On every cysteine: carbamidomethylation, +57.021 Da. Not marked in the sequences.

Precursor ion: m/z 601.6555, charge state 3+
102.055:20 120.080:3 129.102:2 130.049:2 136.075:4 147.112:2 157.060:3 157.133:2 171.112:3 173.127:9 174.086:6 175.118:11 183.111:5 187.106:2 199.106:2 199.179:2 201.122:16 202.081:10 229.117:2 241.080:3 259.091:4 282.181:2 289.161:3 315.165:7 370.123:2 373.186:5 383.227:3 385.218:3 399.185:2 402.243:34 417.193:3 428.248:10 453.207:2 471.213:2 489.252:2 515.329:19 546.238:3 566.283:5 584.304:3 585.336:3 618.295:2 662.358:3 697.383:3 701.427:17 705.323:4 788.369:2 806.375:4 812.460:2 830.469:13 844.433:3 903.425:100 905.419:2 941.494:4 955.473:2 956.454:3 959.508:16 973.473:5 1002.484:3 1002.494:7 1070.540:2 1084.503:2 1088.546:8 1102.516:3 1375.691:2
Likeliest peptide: NSLISSLEEEVSILNR
Conf.: very high
Mods: none; Molecular formula: C76H131N21O29; Intensity explained: 59%; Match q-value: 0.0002; Protein's organism: Homo sapiens; Neutral mass: 1801.945 Da; Order taken from the database: N1-S2, S5-L7, V11-S12
Labelled peaks:
102.055 20 immonium E
120.080 3 unassigned
129.102 2 unassigned
130.049 2 unassigned
136.075 4 unassigned
147.112 2 unassigned
157.060 3 unassigned
157.133 2 unassigned
171.112 3 unassigned
173.127 9 int SL-CO
174.086 6 a2
175.118 11 y1
183.111 5 int SL-H2O
187.106 2 int VS
199.106 2 unassigned
199.179 2 unassigned
201.122 16 int SL
202.081 10 b2
229.117 2 int EV
241.080 3 int EE-H2O
259.091 4 int EE
282.181 2 unassigned
289.161 3 y2
315.165 7 b3
370.123 2 unassigned
373.186 5 unassigned
383.227 3 unassigned
385.218 3 y3-NH3
399.185 2 unassigned
402.243 34 y3
417.193 3 int SSLE
428.248 10 b4
453.207 2 unassigned
471.213 2 unassigned
489.252 2 unassigned
515.329 19 y4
546.238 3 unassigned
566.283 5 unassigned
584.304 3 b6-H2O
585.336 3 y5-NH3
618.295 2 unassigned
662.358 3 unassigned
697.383 3 b7-H2O
701.427 17 y6
705.323 4 unassigned
788.369 2 unassigned
806.375 4 unassigned
812.460 2 y7-H2O
830.469 13 y7
844.433 3 b8
903.425 100 unassigned
905.419 2 unassigned
941.494 4 y8-H2O
955.473 2 b9-H2O
956.454 3 b9-NH3
959.508 16 y8
973.473 5 b9
1002.484 3 unassigned
1002.494 7 unassigned
1070.540 2 y9-H2O
1084.503 2 b10-H2O
1088.546 8 y9
1102.516 3 b10
1375.691 2 y12

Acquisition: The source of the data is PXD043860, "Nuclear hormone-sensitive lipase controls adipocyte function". Sample source (organism): Homo sapiens. The sample was digested using trypsin. Analysis was carried out on Q Exactive. Fragment m/z values are singly charged equivalents where a charge could be assigned, and as recorded otherwise.